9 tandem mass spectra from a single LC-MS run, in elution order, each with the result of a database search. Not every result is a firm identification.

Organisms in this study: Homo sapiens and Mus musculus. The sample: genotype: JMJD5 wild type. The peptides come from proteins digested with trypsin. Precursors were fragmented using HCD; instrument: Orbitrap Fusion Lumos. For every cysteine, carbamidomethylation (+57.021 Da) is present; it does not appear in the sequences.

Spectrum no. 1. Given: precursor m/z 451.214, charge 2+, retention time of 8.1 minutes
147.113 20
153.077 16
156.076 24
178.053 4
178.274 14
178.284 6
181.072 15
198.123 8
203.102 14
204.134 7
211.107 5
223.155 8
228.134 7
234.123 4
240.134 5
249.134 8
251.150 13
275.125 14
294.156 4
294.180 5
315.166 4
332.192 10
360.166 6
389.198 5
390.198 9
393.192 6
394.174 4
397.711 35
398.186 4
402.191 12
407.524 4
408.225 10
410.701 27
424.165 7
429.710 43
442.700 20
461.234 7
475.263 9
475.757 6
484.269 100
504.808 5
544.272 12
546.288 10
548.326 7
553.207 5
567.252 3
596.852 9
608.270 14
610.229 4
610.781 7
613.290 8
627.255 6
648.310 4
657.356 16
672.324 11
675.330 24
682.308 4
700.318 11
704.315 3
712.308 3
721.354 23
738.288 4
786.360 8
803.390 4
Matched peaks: 147.11 [y1 +K] | 332.19 [y3 +GQ] | 461.23 [y4 +E] | 608.27 [y5 +M[Oxidation]] | 721.35 [y6 +L] | 181.07 [b1 +[Carbamyl]-H] | 294.16 [b2 +L] | 627.26 [b5 +M[Oxidation]EG] | 315.17 [y3-NH3] | 544.27 [y5-CH4SO] | 657.36 [y6-CH4SO] | 738.29 [b6-NH3] | 153.08 [a1] | 442.70 [parent-NH3++]
Suggested sequence: [Carbamyl]-HLM[Oxidation]EGQK
Estimated probability: 0.90
Cleavages seen: 6 of 6
Neutral mass: 900.413 Da
Residues the ladder does not order: none

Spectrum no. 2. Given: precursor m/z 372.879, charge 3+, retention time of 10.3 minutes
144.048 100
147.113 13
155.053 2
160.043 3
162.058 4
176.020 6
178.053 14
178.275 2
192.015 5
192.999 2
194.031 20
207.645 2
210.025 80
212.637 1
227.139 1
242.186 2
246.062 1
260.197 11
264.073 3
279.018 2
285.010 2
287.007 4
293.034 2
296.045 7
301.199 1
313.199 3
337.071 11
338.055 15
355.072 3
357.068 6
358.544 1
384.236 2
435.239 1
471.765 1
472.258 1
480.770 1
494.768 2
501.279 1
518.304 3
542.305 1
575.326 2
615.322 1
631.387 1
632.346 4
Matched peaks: 147.11 [y1 +K] | 518.30 [y4 +NRT] | 575.33 [y5 +G] | 632.35 [y6 +G] | 480.77 [y9++ +RAT] | 313.20 [b2 +[Carbamyl]-LR] | 384.24 [b3 +A] | 542.31 [b5 +TG] | 435.24 [b8++ +GNR] | 501.28 [y4-NH3] | 615.32 [y6-NH3] | 471.77 [y9-H2O++] | 472.26 [y9-NH3++]
Suggested sequence: [Carbamyl]-LRATGGNRTK
Estimated probability: 0.40
Neutral mass: 1115.615 Da

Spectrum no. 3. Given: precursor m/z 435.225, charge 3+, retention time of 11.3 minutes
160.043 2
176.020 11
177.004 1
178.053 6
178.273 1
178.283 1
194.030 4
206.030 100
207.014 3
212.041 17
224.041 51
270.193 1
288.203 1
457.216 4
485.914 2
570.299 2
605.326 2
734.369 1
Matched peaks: 605.33 [y5] | 734.37 [y6 +E] | 457.22 [b3 +[Carbamyl]-RQE] | 570.30 [b4 +L]
Suggested sequence: [Carbamyl]-RQELESENKK
Estimated probability: 0.35
Neutral mass: 1302.653 Da

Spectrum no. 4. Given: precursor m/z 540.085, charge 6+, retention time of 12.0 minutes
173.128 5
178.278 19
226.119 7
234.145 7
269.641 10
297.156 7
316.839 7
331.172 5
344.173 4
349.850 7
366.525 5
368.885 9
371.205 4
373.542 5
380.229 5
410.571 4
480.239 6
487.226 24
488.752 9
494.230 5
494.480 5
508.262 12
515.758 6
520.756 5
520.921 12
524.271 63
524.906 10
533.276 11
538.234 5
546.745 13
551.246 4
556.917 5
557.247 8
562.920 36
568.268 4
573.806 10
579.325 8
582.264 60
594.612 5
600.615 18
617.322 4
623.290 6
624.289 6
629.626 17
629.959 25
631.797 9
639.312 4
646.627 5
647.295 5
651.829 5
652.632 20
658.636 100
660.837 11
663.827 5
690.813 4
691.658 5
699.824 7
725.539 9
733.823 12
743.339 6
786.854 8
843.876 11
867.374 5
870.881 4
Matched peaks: 234.15 [y2 +SK] | 371.21 [y3 +H] | 508.26 [y4 +H] | 623.29 [y5 +D] | 699.82 [y12++] | 743.34 [y13++ +S] | 786.85 [y14++ +S] | 524.91 [y14+++] | 843.88 [y15++ +N] | 562.92 [y15+++] | 600.62 [y16+++ +L] | 629.63 [y17+++ +S] | 658.64 [y18+++ +S] | 691.66 [y19+++ +V] | 331.17 [b3 +SRS] | 867.37 [b8] | 546.75 [b10++ +PQ] | 582.26 [b11++ +A] | 631.80 [b12++ +V] | 690.81 [y12-H2O++] | 487.23 [b5-H3PO4] | 538.23 [b10-NH3++] | 533.28 [b11-H3PO4++] | 226.12 [internal-PQ] | 297.16 [internal-PQA] | 380.23 [internal-PGKP] | 579.33 [internal-PGKPQA] | 629.96 [y17+++ 13C]
Suggested sequence: SRSSS[Phospho]PGKPQAVSSLNSSHSRSHGNDHHSK
Estimated probability: 0.65
Close rivals: SRSS[Phospho]SPGKPQAVSSLNSSHSRSHGNDHHSK (confidence 0.25)
Neutral mass: 3234.466 Da

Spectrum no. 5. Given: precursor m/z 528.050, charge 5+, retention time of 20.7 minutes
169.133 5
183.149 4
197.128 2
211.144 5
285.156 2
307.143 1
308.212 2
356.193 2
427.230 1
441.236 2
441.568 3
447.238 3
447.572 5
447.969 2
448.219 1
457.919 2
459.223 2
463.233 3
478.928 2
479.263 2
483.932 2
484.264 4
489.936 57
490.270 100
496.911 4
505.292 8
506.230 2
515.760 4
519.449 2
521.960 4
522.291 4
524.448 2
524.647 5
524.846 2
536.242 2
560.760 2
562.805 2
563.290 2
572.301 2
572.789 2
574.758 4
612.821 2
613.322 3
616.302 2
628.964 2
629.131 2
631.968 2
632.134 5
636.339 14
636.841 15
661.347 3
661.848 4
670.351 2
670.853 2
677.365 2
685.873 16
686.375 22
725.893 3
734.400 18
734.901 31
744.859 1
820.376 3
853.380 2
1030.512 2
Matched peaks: no assignments
Suggested sequence: unknown
Neutral mass: 2635.214 Da

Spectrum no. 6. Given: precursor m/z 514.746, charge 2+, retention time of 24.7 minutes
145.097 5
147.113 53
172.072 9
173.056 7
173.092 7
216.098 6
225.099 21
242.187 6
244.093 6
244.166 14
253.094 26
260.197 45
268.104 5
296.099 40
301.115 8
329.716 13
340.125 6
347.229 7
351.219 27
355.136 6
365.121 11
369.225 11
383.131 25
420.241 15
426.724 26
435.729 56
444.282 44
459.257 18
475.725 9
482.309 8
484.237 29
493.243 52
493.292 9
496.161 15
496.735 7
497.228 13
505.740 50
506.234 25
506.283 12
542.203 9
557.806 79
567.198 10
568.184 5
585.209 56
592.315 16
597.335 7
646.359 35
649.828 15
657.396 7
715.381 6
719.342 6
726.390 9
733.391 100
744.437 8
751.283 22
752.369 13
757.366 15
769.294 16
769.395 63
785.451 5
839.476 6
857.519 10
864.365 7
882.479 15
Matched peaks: 147.11 [y1 +K] | 260.20 [y2 +L] | 347.23 [y3 +S] | 444.28 [y4 +P] | 646.36 [y6 +MA] | 733.39 [y7 +S] | 435.73 [y8++ +H] | 296.10 [b2 +[Carbamyl]-DH] | 383.13 [b3 +S] | 585.21 [b5 +MA] | 769.29 [b7 +PS] | 242.19 [y2-H2O] | 715.38 [y7-H2O] | 426.72 [y8-H2O++] | 365.12 [b3-H2O] | 496.16 [b4-H2O] | 567.20 [b5-H2O] | 751.28 [b7-H2O] | 864.37 [b8-H2O] | 268.10 [a2] | 355.14 [a3] | 505.74 [parent-H2O++] | 506.23 [parent-NH3++] | 225.10 [internal-HS]
Suggested sequence: [Carbamyl]-DHSMAPSLK
Estimated probability: 0.85
Cleavages seen: 7 of 8
Neutral mass: 1027.477 Da
Residues the ladder does not order: M4-A5

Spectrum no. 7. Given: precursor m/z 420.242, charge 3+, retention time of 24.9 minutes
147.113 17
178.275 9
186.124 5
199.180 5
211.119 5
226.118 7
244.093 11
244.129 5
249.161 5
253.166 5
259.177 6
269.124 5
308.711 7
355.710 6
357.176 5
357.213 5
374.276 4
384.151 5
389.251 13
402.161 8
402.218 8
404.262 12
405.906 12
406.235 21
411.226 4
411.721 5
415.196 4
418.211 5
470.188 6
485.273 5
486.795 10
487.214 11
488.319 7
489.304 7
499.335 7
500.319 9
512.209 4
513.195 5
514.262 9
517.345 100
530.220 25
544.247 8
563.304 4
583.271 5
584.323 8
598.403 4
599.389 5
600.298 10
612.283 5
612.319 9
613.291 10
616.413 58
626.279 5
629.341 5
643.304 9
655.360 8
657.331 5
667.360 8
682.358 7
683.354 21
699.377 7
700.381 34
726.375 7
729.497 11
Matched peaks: 147.11 [y1 +K] | 404.26 [y3 +RT] | 517.35 [y4 +L] | 259.18 [y4++] | 616.41 [y5 +V] | 308.71 [y5++] | 729.50 [y6 +L] | 486.80 [y8++ +DQ] | 402.16 [b3 +[Carbamyl]-DKD] | 530.22 [b4 +Q] | 643.30 [b5 +L] | 499.34 [y4-H2O] | 500.32 [y4-NH3] | 598.40 [y5-H2O] | 599.39 [y5-NH3] | 269.12 [b2-H2O] | 384.15 [b3-H2O] | 512.21 [b4-H2O] | 513.20 [b4-NH3] | 626.28 [b5-NH3] | 244.09 [internal-DQ] | 244.13 [internal-KD] | 357.18 [internal-DQL] | 485.27 [internal-KDQL]
Suggested sequence: [Carbamyl]-DKDQLVLRTK
Estimated probability: 0.85
Cleavages seen: 7 of 9
Neutral mass: 1257.704 Da
Residues the ladder does not order: D1-K2, R8-T9

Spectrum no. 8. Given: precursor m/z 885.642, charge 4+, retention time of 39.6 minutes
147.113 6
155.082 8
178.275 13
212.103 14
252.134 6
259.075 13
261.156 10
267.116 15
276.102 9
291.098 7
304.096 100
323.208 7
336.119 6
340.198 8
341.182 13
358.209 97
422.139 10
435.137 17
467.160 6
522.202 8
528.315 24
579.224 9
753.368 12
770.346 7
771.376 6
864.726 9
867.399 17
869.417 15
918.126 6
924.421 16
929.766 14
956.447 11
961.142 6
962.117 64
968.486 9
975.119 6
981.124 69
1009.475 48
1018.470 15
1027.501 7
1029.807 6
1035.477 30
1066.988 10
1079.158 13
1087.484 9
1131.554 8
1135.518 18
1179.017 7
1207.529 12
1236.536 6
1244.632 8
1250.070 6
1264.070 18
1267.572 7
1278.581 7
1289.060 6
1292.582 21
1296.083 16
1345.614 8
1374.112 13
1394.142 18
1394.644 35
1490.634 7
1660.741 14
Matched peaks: 147.11 [y1 +K] | 261.16 [y2 +N] | 358.21 [y3 +P] | 528.32 [y5 +GL] | 753.37 [y14++] | 1009.48 [y19++] | 1066.99 [y20++ +D] | 1135.52 [y21++ +H] | 1267.57 [y23++ +TY] | 1345.61 [y25++ +VG] | 1394.14 [y26++ +P] | 929.77 [y26+++] | 962.12 [y27+++ +P] | 981.12 [y28+++ +G] | 1035.48 [y29+++ +Y] | 1079.16 [y30+++ +M] | 304.10 [b3 +DGM] | 435.14 [b4 +M] | 340.20 [y3-H2O] | 341.18 [y3-NH3] | 276.10 [a3] | 155.08 [internal-GP] | 212.10 [internal-PN] | 252.13 [internal-GPP] | 1394.64 [y26++ 13C]
Suggested sequence: DGMMYGPPVGTYHDPSAQEAGRCLMSSDGLPNK as its M+1 isotope
Estimated probability: 0.99
Cleavages seen: 15 of 32
Neutral mass: 3538.539 Da (M+1 peak)
Residues the ladder does not order: D1-M3, V9-G10, T11-Y12, P15-E19, A20-D28, G29-L30

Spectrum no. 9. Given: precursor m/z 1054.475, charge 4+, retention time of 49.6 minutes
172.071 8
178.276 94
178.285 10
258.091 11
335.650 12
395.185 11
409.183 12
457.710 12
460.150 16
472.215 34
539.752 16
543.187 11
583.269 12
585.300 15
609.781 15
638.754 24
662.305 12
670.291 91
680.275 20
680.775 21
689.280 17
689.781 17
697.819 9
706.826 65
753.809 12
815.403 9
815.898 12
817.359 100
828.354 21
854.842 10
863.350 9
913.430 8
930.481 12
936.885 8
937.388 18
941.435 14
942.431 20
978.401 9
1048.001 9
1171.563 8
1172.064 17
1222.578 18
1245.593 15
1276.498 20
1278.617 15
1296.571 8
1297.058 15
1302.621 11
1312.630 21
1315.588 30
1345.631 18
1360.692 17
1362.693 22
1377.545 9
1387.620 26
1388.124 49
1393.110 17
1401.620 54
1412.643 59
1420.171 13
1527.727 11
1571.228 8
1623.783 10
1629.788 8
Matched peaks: 472.22 [y5] | 585.30 [y6 +I] | 942.43 [y9 +NQD] | 1315.59 [y12 +PFE] | 1412.64 [y13 +P] | 706.83 [y13++] | 1171.56 [y20++] | 1345.63 [y23++ +SNF] | 670.29 [b6] | 335.65 [b6++] | 817.36 [b7 +F] | 409.18 [b7++] | 457.71 [b8++ +P] | 1276.50 [b11 +CSD] | 638.75 [b11++] | 1377.55 [b12 +T] | 689.28 [b12++] | 863.35 [b15++ +FSN] | 936.89 [b16++ +F] | 1401.62 [b23++] | 697.82 [y13-H2O++] | 680.28 [b12-H2O++] | 753.81 [b13-H2O++] | 854.84 [b15-NH3++] | 978.40 [b17-H2O++] | 1393.11 [b23-NH3++] | 258.09 [internal-PC] | 460.15 [internal-PCSD] | 680.78 [b12-H2O++ 13C] | 689.78 [b12++ 13C] | 937.39 [b16++ 13C] | 1172.06 [y20++ 13C]
Suggested sequence: RSHSSDFPCSDTFSNFTFWREPLPPFENQDIHSASA as its M+1 isotope
Estimated probability: 0.90
Cleavages seen: 13 of 35
Neutral mass: 4213.871 Da (M+1 peak)
Residues the ladder does not order: R1-D6, C9-D11, S14-N15, T17-L23, P25-E27, N28-D30, H32-A36